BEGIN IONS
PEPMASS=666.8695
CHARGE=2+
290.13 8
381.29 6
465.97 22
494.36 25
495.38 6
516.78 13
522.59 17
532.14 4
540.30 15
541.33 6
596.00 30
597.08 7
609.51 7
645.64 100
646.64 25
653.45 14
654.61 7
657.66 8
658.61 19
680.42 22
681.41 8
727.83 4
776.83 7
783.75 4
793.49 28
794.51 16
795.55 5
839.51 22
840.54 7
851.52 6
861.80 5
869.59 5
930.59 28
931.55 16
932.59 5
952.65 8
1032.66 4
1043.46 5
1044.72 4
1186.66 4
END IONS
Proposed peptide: (carb)-VFLHLADIYAK
Estimated probability: 85%
PTMs: carbamylation on the N-terminus
Elemental formula: C64H97N15O16
Precursor mass error: +0.5 ppm
Bonds covered: 9 of 10
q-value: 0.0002
Protein: Protein RRP5 homolog (PDCD11, Q14690)
Species: Homo sapiens
Measured neutral mass: 1331.724 Da
Order taken from the database: Y9-A10
Explained peaks: 290.13 is b2, 381.29 is y3, 465.97 is y8(2+), 494.36 is y4, 495.38 is y4 iso1, 522.59 is y9(2+), 540.30 is b4, 541.33 is b4 iso1, 596.00 is y10(2+), 609.51 is y5, 653.45 is b5, 654.61 is b5 iso1, 680.42 is y6, 681.41 is y6 iso1, 793.49 is y7, 794.51 is y7 iso1, 839.51 is b7, 840.54 is b7 iso1, 930.59 is y8, 931.55 is y8 iso1, 952.65 is b8, 1186.66 is b10

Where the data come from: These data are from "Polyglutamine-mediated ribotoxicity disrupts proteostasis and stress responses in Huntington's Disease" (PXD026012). Species listed for the study: Homo sapiens and Mus musculus. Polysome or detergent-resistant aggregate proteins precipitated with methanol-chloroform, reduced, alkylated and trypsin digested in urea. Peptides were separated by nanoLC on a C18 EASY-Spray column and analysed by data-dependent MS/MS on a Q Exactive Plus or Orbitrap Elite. Sample conditions: method: CID, ion trap MS/MS peak list (MaxQuant). Digestion of the proteins employed trypsin. Low-resolution MS/MS; allow 0.5 m/z on fragment masses.